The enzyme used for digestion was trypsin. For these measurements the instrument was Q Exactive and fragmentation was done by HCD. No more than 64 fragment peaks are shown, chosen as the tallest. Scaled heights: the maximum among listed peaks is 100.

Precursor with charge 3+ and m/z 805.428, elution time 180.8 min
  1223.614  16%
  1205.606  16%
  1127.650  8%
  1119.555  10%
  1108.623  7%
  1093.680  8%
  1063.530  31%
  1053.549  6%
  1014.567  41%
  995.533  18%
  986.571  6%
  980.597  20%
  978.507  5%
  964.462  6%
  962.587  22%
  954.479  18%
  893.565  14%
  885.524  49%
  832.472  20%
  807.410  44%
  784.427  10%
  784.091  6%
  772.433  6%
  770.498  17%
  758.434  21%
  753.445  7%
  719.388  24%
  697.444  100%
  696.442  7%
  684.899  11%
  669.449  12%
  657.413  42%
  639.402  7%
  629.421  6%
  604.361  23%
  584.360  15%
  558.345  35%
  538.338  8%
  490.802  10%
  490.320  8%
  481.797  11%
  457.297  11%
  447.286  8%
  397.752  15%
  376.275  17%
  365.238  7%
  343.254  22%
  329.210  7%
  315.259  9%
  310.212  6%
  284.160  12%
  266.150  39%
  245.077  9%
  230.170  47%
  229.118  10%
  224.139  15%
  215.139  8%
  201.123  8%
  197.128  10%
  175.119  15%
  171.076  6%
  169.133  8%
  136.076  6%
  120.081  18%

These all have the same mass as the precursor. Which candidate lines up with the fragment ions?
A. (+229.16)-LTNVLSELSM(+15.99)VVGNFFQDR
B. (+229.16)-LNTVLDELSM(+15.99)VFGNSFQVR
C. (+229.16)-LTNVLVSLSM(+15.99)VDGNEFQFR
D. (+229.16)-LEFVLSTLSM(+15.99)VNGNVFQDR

B. b and y ion matches: 6 for A, 12 for B, 5 for C and 2 for D.

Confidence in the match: secure, 99%
Explained peaks:
ion	m/z
y(1)	175.119
y(7)	807.410
y(8)	954.479
y(9)	1053.549
b(1)	343.254
b(2)	457.297
b(3)	558.345
b(4)	657.413
b(5)	770.498
b(6)	885.524
b(7)	1014.567
b(8)	1127.650
y(11)-CH4SO	1223.614
b(4)-H2O	639.402
a(1)	315.259
a(4)	629.421
a(7)	986.571
prec-CH4SO 3+	784.091
imm. F	120.081
cleaved tag	230.170
prec-CH4SO 3+ isotope	784.427